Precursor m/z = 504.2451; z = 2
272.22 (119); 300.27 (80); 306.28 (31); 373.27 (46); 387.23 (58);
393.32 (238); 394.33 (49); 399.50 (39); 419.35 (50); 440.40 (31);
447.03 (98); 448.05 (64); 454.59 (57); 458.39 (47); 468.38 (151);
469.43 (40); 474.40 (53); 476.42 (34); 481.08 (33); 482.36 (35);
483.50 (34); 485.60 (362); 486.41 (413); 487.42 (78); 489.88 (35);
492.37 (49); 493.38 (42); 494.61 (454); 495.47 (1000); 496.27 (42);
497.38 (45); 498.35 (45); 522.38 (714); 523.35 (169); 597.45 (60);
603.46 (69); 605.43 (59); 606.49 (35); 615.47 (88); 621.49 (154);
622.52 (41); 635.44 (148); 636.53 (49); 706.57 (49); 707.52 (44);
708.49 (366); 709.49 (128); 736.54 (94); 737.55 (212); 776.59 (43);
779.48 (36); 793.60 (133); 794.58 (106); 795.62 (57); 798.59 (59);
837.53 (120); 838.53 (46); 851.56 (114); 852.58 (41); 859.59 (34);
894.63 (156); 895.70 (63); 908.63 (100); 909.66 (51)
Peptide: LGESVESMR - very strong, 99%
Mass error: +0.3 ppm
Cleavages seen: 7 of 8
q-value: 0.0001
Neutral mass: 1006.476 Da
Order not fixed by the main ion series: M8-R9
Ion assignments:
306.28  y2
393.32  y3
522.38  y4
621.49  y5
708.49  y6
837.53  y7
419.35  y7²⁺
894.63  y8
300.27  b3
387.23  b4
486.41  b5
615.47  b6
603.46  y5-H2O
468.38  b5-H2O
597.45  b6-H2O
272.22  a3
458.39  a5
495.47  precursor-H2O²⁺
394.33  y3 isotope
469.43  b5-H2O isotope
487.42  b5 isotope
523.35  y4 isotope
622.52  y5 isotope
709.49  y6 isotope
838.53  y7 isotope
895.70  y8 isotope

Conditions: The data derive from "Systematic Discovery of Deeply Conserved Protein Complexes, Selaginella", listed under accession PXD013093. Sampled organism(s): Selaginella moellendorffii. Recorded for this sample: run type: fraction series; material: green tissue; extract: native protein extract, size exclusion chromatography; fraction: SEC fraction 26. Peptides were generated by digestion with trypsin. Spectra from Orbitrap Fusion Lumos. Fragment masses are of low resolution, good to about 0.5 m/z.